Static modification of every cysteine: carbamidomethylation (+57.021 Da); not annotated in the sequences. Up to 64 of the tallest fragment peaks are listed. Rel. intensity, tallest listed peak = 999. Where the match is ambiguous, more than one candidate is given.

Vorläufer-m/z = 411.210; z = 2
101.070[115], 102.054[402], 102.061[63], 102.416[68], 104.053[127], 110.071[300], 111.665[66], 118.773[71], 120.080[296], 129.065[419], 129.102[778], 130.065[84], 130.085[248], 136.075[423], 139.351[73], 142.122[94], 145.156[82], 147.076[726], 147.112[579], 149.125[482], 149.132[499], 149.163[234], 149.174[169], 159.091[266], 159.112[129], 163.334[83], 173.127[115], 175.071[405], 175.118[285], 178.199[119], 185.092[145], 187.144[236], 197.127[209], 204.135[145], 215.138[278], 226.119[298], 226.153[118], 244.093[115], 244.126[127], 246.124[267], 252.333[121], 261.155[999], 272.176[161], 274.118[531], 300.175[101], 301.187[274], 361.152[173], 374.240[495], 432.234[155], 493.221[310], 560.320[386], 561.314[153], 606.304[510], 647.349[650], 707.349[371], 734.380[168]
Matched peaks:
129.102: y1-H2O
130.085: y1-NH3
147.076: a2
147.112: y1
159.091: imm. W
175.071: b2
244.093: b3-H2O
244.126: y2-NH3
261.155: y2
361.152: internal SSW
374.240: y3
560.320: y4
647.349: y5
734.380: y6
Potential peptides:
  SSSWINK (prob. 0.99)
Modifications: none; Chemical formula: C36H56N10O12; Calculated mass: 820.4079 Da; Share of listed intensity explained: 40%; Backbone bonds with an ion: 6 of 6; From protein: Peroxisomal biogenesis factor 3 (PEX3, P56589); Protein's organism: Homo sapiens; Neutral mass: 820.405 Da

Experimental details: Sample species: Homo sapiens. Experimental condition: material: retinal pigment epithelium, organelle-enriched fraction; clinical group: no AMD (Minnesota Grading System stage 1). Enzyme used for proteolysis: trypsin. Spectra were acquired on Orbitrap Fusion Lumos.